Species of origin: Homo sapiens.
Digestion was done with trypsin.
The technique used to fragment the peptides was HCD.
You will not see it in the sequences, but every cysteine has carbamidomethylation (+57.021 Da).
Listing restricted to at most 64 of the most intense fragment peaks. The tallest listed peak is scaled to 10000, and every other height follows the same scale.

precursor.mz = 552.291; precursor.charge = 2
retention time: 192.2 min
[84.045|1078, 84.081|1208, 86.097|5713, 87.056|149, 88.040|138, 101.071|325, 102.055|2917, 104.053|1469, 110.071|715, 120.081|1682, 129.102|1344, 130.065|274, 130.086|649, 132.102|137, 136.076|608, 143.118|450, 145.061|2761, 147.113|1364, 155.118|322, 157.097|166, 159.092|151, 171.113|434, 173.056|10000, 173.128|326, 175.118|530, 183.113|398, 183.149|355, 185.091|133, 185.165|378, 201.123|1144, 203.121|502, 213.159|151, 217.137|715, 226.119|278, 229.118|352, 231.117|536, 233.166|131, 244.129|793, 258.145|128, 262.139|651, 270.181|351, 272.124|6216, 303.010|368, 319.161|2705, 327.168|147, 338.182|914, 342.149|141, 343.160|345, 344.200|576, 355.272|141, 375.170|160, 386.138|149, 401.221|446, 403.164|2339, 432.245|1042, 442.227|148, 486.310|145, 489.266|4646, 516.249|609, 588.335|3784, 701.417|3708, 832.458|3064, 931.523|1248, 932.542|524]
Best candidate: (carb)-EVMLVGIGDK - 99%
Elemental formula: C47H82N12O16S; Backbone bonds with an ion: 9 of 9; From protein: ATP synthase F(1) complex subunit gamma, mitochondrial (ATP5F1C, P36542); Protein positions: 127-136; Organism: Homo sapiens; Precursor neutral mass: 1102.567 Da; Order not fixed by the main ion series: none
Peaks accounted for: 84.045 [imm E-H2O], 84.081 [imm K-NH3], 86.097 [imm L/I], 88.040 [imm D], 102.055 [imm E], 104.053 [imm M], 129.102 [y1-H2O], 130.086 [y1-NH3], 143.118 [internal GI-CO], 145.061 [a1], 147.113 [y1], 157.097 [internal VG], 171.113 [internal GI], 173.056 [b1], 185.165 [internal LV-CO], 203.121 [internal VM-CO], 213.159 [internal LV], 231.117 [internal VM], 244.129 [a2], 262.139 [y2], 270.181 [internal LVG], 272.124 [b2], 319.161 [y3], 343.160 [internal GIGD], 344.200 [internal VML], 375.170 [a3], 401.221 [internal MLVG], 403.164 [b3], 432.245 [y4], 489.266 [y5], 516.249 [b4], 588.335 [y6], 701.417 [y7], 832.458 [y8], 931.523 [y9]